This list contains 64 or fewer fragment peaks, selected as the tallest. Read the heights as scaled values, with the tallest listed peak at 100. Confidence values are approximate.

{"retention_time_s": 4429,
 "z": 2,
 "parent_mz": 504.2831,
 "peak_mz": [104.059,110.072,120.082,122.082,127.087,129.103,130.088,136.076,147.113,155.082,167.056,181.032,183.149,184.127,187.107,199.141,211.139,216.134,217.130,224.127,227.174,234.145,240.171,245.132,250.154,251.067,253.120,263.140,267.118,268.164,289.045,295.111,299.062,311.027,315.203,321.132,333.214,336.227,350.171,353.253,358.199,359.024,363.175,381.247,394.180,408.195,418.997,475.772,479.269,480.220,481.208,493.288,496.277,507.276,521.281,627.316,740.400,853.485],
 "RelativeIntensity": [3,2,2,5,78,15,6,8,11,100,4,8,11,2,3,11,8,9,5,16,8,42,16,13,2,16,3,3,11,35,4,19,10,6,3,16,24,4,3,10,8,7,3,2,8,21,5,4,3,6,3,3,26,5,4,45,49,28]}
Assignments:
m/z 147.11: y1+
m/z 234.15: y2+
m/z 333.21: y3+
m/z 496.28: y4+
m/z 627.32: y5+
m/z 740.40: y6+
m/z 853.49: y7+
m/z 475.77: y8++
m/z 155.08: b2+
m/z 268.16: b3+
m/z 381.25: b4+
m/z 129.10: y1-H2O+
m/z 130.09: y1-NH3+
m/z 216.13: y2-H2O+
m/z 315.20: y3-H2O+
m/z 250.15: b3-H2O+
m/z 127.09: a2+
m/z 240.17: a3+
m/z 353.25: a4+
m/z 187.11: VS internal
m/z 227.17: LI internal
m/z 245.13: IM internal
m/z 263.14: YV internal
m/z 267.12: MY-CO internal
m/z 295.11: MY internal
m/z 350.17: YVS internal
m/z 394.18: MYV internal
m/z 408.20: IMY internal
m/z 481.21: MYVS internal
m/z 521.28: LIMY internal
m/z 136.08: Y immonium
Best hit: GPLIMYVSK (very high)
Calculated mass: 1006.5521 Da
Share of listed intensity explained: 78%
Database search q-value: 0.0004
Measured neutral mass: 1006.552 Da
Residues whose order the peaks leave open: none

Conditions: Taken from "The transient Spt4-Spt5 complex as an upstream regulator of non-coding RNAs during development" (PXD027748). Source species: Paramecium tetraurelia. The study examines the role of the Spt4-Spt5 elongation complex in germline non-coding transcription during meiosis in Paramecium tetraurelia. Cells expressing 3xFLAG-tagged Spt4mB or Spt5m, and control cells, were harvested at the start of the sexual cycle, and anti-FLAG pull-downs were analysed by mass spectrometry to identify interacting proteins. Sample conditions: material: whole-cell extract; time: beginning of sexual cycle (meiosis); medium: WGP medium, then starved; extract: anti-FLAG immunoprecipitate. Digestion was done with trypsin. Instrument = Q Exactive.